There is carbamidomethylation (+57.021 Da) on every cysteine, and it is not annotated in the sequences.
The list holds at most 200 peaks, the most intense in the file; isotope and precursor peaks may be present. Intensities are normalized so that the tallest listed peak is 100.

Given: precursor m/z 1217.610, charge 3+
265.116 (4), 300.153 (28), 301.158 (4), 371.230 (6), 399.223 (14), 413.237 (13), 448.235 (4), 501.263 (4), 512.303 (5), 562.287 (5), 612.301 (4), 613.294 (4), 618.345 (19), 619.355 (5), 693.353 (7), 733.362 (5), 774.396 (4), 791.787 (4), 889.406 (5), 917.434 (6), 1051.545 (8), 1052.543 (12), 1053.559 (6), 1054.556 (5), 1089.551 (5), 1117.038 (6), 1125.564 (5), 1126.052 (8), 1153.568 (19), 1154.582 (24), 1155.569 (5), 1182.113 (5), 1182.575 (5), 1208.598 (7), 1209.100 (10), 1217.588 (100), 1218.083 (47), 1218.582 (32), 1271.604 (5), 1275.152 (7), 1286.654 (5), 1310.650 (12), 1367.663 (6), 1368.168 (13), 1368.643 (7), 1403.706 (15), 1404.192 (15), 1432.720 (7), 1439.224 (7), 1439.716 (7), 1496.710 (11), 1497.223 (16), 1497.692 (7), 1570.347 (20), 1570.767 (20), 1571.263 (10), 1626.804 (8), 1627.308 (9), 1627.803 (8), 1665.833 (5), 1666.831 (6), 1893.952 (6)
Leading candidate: VAEVLFDAADANAIEEVNLAYEN(deam)VKEVDGLDVSK (prob. 0.60); VAEVLFDAADANAIEEVN(deam)LAYENVKEVDGLDVSK (prob. 0.15); VAEVLFDAADAN(deam)AIEEVNLAYENVKEVDGLDVSK (prob. 0.05); something else (prob. 0.20)
The peaks do not settle the modification site.
Measured neutral mass: 3649.808 Da
Identified fragments, assuming the first: 300.153 b3; 301.158 b3 isotope; 371.230 a4; 399.223 b4; 413.237 internal-AEVL; 448.235 y4; 512.303 b5; 618.345 y6; 733.362 y7; 774.396 b7; 1052.543 y19-H2O(2+); 1117.038 y20-H2O(2+); 1126.052 y20(2+); 1182.575 y21(2+); 1275.152 y23(2+); 1286.654 y12-NH3; 1310.650 y24(2+); 1368.168 y25(2+); 1403.706 y26(2+); 1432.720 y13; 1439.224 y27(2+); 1439.716 y27(2+) isotope; 1496.710 y28(2+); 1497.223 y28(2+) isotope; 1626.804 y30(2+); 1627.308 y30(2+) isotope; 1627.803 y30(2+) 2nd isotope; 1666.831 y15; 1893.952 y17

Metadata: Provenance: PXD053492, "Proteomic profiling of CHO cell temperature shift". Derived from Cricetulus griseus. The sample: strain: CHO-K1 (monoclonal antibody producing); material: cells; medium: SFM-II; treatment: temperature shift to 31 °C. Digestion of the proteins employed trypsin. Instrument used: Orbitrap Eclipse. Fragmentation used: HCD.